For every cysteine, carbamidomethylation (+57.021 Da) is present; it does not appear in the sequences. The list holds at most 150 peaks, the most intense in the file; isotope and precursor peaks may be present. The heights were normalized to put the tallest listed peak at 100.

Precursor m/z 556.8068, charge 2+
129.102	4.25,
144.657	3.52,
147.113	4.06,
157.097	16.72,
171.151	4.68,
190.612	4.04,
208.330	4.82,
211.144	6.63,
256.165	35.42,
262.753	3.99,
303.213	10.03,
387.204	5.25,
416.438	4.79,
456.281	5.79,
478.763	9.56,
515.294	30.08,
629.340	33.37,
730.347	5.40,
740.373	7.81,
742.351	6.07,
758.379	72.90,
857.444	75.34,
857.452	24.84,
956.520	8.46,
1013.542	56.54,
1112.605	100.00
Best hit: VGVVENPDRK 0.99
Molecular formula: C47H81N15O16
Error: +0.4 ppm
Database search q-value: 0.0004
Cleavage: one end was not made by the enzyme
Residues the ladder does not order: P7-D8
Fragment assignments: prec (1112.61); y7 (857.44); y6 (758.38); y9 (1013.54); b3 (256.17); y5 (629.34); y4 (515.29); b2 (157.10); y2 (303.21); y8^2+ (478.76); y8 (956.52); y6-18 (740.37); a2 (129.10); y1 (147.11)

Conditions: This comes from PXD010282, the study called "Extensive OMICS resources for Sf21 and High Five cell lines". Organisms in this study: Spodoptera frugiperda and Trichoplusia ni. Recorded for this sample: strain: High Five; material: cells; extract: tryptic peptides, high pH reversed-phase prefractionated; method: MaxQuant Andromeda peak list, HCD FTMS. The peptides come from proteins digested with trypsin. These are deconvoluted peaks, so an ion of higher charge, the precursor included, can appear at its 1+ m/z.